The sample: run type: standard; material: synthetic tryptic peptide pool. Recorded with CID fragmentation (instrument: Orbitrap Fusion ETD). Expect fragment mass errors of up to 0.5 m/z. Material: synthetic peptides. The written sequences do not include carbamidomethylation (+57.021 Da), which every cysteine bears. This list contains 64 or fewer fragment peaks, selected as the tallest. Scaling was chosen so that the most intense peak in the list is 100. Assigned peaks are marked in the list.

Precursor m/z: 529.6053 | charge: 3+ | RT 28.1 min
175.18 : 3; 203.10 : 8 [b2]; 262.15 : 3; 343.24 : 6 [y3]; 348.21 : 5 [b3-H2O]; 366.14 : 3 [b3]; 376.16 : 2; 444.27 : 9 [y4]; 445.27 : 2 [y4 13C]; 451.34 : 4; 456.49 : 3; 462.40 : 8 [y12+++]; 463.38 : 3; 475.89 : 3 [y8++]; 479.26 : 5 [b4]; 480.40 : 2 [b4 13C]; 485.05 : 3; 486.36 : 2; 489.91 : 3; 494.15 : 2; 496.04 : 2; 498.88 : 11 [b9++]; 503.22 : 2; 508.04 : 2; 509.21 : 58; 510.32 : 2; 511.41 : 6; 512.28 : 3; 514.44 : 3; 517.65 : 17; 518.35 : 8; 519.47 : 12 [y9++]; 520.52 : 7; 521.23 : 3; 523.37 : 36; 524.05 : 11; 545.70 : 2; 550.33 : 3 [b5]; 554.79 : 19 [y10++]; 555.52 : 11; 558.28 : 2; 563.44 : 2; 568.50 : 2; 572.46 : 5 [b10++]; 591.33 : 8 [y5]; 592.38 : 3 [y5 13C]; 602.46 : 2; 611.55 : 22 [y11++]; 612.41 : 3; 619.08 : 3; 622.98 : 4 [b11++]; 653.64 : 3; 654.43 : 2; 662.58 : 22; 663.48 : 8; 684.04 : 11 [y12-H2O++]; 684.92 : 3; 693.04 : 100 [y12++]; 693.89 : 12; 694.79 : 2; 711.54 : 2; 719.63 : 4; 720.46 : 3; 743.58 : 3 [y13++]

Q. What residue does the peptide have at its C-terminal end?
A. Arginine (R)

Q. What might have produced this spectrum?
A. TTYLASCKAFTPAR
Confidence: confident

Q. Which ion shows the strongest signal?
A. Peak at m/z 693.04, assigned y12++: the last 12 residues (YLASCKAFTPAR), charge 2+.

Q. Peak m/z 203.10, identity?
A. Peak m/z 203.10 -> b2: the first 2 residues (TT), charge 1+.

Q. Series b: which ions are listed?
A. b2, b3, b4, b5, b9, b10 and b11.